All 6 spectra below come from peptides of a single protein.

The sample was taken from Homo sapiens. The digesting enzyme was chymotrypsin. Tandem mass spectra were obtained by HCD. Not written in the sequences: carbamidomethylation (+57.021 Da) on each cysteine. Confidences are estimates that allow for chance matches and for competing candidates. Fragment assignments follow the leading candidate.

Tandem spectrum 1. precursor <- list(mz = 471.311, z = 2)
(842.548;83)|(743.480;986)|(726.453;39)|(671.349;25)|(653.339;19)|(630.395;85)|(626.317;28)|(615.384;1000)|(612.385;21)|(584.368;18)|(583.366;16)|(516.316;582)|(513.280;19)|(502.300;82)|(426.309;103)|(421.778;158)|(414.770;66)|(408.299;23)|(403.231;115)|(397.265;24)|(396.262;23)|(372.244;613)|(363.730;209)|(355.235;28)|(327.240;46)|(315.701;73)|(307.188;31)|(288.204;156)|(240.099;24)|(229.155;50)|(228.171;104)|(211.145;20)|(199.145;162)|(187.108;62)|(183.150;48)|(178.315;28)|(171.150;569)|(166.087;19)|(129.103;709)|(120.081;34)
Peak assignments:
m/z 288.204: y2 +RL
m/z 403.231: y3 +D
m/z 516.316: y4 +I
m/z 615.384: y5 +V
m/z 743.480: y6 +K
m/z 372.244: y6^2+
m/z 842.548: y7 +V
m/z 421.778: y7^2+
m/z 199.145: b2 +VV
m/z 327.240: b3 +K
m/z 426.309: b4 +V
m/z 726.453: y6-NH3
m/z 363.730: y6-NH3^2+
m/z 408.299: b4-H2O
m/z 171.150: a2
m/z 228.171: int. VK
Best match: VVKVIDRL (prob. 99%)

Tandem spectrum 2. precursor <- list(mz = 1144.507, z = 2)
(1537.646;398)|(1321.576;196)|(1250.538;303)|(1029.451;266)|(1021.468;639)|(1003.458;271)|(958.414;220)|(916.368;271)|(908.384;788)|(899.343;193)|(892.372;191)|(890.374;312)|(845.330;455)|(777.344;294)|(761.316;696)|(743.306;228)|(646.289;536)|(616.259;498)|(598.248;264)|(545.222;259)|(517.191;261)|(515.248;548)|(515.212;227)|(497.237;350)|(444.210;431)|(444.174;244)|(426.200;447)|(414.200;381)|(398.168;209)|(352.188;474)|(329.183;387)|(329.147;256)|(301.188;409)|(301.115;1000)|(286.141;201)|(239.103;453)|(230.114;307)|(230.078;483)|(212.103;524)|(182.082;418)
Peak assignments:
m/z 182.082: y1 +Y
m/z 239.103: y2 +G
m/z 352.188: y3 +L
m/z 230.114: b3 +ASA
m/z 329.183: b4 +V
m/z 444.210: b5 +D
m/z 515.248: b6 +A
m/z 646.289: b7 +M
m/z 761.316: b8 +D
m/z 908.384: b9 +F
m/z 1021.468: b10 +I
m/z 1250.538: b12 +ND
m/z 1321.576: b13 +A
m/z 1537.646: b15 +TD
m/z 212.103: b3-H2O
m/z 426.200: b5-H2O
m/z 497.237: b6-H2O
m/z 743.306: b8-H2O
m/z 890.374: b9-H2O
m/z 1003.458: b10-H2O
m/z 301.188: a4
m/z 230.078: int. ND
m/z 286.141: int. AVD
m/z 301.115: int. NDA
m/z 329.147: int. DVN
m/z 414.200: int. INDA
m/z 444.174: int. DVND
Best match: ASAVDAMDFINDATDVNDALGY (prob. 99%)

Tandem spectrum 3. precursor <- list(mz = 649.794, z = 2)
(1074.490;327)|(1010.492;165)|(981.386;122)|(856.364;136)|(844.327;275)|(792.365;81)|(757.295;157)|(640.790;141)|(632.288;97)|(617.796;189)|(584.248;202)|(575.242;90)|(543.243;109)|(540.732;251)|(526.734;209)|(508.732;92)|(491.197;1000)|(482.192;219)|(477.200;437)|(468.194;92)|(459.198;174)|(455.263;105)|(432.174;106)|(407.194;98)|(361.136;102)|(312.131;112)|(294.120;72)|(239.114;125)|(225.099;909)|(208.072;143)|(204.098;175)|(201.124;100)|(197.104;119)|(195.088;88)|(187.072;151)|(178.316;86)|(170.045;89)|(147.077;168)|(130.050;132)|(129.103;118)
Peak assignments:
m/z 455.263: y4
m/z 1074.490: y9
m/z 225.099: b2 +SH
m/z 312.131: b3 +S
m/z 294.120: b5^2+ +QM[Oxidation]
m/z 844.327: b7 +QE
m/z 981.386: b8 +H
m/z 491.197: b8^2+
m/z 540.732: b9^2+ +V
m/z 584.248: b10^2+ +S
m/z 201.124: y2-H2O
m/z 1010.492: y9-CH4SO
m/z 482.192: b8-H2O^2+
m/z 575.242: b10-H2O^2+
m/z 197.104: a2
m/z 617.796: precursor-CH4SO^2+
m/z 640.790: precursor-H2O^2+
Best match: SHSQM[Oxidation]QEHVSL (prob. 99%)

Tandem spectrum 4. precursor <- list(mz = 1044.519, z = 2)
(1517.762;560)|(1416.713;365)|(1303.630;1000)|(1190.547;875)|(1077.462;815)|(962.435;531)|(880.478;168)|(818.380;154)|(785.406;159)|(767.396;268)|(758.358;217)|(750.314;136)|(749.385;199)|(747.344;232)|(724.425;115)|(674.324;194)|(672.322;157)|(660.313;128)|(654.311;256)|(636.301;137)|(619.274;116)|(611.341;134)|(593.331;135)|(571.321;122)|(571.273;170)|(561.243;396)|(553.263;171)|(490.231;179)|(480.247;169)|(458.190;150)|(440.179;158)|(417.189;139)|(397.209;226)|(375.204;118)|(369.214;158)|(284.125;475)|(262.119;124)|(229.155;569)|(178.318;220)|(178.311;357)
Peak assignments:
m/z 417.189: y3 +HNF
m/z 561.243: y5 +GS
m/z 660.313: y6 +V
m/z 747.344: y7 +S
m/z 818.380: y8 +A
m/z 962.435: y10 +GS
m/z 1077.462: y11 +D
m/z 1190.547: y12 +L
m/z 1303.630: y13 +L
m/z 1416.713: y14 +I
m/z 1517.762: y15 +T
m/z 458.190: b5
m/z 571.273: b6 +I
m/z 672.322: b7 +T
m/z 785.406: b8 +I
m/z 262.119: y2-H2O
m/z 440.179: b5-H2O
m/z 553.263: b6-H2O
m/z 654.311: b7-H2O
m/z 767.396: b8-H2O
m/z 880.478: b9-H2O
m/z 284.125: int. PAD
m/z 397.209: int. PADI
m/z 611.341: int. PADITI
Best match: SSPADITILLDGSASVGSHNF (prob. 99%)

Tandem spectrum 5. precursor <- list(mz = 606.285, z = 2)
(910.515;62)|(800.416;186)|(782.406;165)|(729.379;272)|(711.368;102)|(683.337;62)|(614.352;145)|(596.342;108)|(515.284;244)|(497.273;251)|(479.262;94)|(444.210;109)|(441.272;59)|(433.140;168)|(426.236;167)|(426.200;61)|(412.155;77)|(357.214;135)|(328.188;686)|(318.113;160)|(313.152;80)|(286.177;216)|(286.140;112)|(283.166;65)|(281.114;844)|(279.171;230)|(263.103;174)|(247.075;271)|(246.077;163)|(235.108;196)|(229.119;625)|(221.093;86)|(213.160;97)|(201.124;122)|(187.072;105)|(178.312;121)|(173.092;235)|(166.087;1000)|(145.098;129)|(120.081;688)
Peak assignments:
m/z 166.087: y1 +F
m/z 281.114: y2 +D
m/z 412.155: y3 +M
m/z 173.092: b2 +TA
m/z 286.177: b3 +L
m/z 357.214: b4 +A
m/z 515.284: b6 +SA
m/z 614.352: b7 +V
m/z 729.379: b8 +D
m/z 800.416: b9 +A
m/z 263.103: y2-H2O
m/z 426.236: b5-H2O
m/z 497.273: b6-H2O
m/z 596.342: b7-H2O
m/z 711.368: b8-H2O
m/z 782.406: b9-H2O
m/z 145.098: a2
m/z 187.072: int. DA
m/z 247.075: int. MD
m/z 286.140: int. AVD
m/z 318.113: int. DAM
m/z 433.140: int. DAMD
m/z 120.081: imm. F
Best match: TALASAVDAMDF (prob. 99%)

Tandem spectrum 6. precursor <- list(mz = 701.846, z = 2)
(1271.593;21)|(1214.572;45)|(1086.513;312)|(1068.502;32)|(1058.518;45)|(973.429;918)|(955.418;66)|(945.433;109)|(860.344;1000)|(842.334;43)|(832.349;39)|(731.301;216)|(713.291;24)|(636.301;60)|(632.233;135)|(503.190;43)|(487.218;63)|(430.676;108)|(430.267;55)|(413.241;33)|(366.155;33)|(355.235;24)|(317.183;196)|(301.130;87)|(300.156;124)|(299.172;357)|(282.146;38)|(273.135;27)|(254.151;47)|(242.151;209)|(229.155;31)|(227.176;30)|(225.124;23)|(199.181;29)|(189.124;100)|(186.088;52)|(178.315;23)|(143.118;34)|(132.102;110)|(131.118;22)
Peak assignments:
m/z 132.102: y1 +L
m/z 189.124: y2 +G
m/z 317.183: y3 +Q
m/z 430.267: y4 +I
m/z 301.130: b2 +HY
m/z 503.190: b4 +SD
m/z 632.233: b5 +E
m/z 731.301: b6 +V
m/z 366.155: b6^2+
m/z 860.344: b7 +E
m/z 430.676: b7^2+
m/z 973.429: b8 +I
m/z 487.218: b8^2+
m/z 1086.513: b9 +I
m/z 1214.572: b10 +Q
m/z 1271.593: b11 +G
m/z 636.301: b11^2+
m/z 299.172: y3-H2O
m/z 300.156: y3-NH3
m/z 413.241: y4-NH3
m/z 713.291: b6-H2O
m/z 842.334: b7-H2O
m/z 955.418: b8-H2O
m/z 1068.502: b9-H2O
m/z 273.135: a2
m/z 832.349: a7
m/z 945.433: a8
m/z 1058.518: a9
m/z 186.088: int. QG
m/z 199.181: int. II-CO
m/z 227.176: int. II
m/z 242.151: int. IQ
m/z 355.235: int. IIQ
Best match: HYSDEVEIIQGL (prob. 99%)

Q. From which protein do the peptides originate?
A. Collagen alpha-1(VI) chain (COL6A1, P12109).

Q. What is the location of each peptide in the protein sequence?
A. HYSDEVEIIQGL (92-103), VVKVIDRL (638-645), SHSQMQEHVSL (666-676), SSPADITILLDGSASVGSHNF (825-845), TALASAVDAMDF (898-909), ASAVDAMDFINDATDVNDALGY (901-922).

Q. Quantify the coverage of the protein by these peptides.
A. covered=77; length=1028 residues; coverage=7%